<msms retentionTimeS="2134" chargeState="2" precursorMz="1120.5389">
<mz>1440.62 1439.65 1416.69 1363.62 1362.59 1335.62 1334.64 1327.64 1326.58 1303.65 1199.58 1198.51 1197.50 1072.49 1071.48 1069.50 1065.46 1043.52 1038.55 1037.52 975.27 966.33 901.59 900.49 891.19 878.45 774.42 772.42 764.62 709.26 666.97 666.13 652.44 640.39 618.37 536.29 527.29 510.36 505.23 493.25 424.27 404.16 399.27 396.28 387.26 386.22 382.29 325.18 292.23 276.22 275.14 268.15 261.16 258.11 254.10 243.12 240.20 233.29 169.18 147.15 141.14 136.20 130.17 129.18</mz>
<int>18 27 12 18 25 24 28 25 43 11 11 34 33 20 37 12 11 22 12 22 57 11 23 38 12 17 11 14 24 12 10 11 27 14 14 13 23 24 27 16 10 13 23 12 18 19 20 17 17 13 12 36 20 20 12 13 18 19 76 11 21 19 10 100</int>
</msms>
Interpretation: no peptide assigned

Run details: Taxonomy: Homo sapiens. Experimental condition: run type: fraction series; strain: HCCLM3; material: cultured cells; health: hepatocellular carcinoma; medium: DMEM with 10% fetal bovine serum; extract: whole-cell lysate tryptic peptides, high-pH reversed-phase fractionated; fraction: 4. The enzyme used for digestion was trypsin. These are HCD spectra acquired on Q Exactive HF. Fragment masses are of low resolution, good to about 0.5 m/z.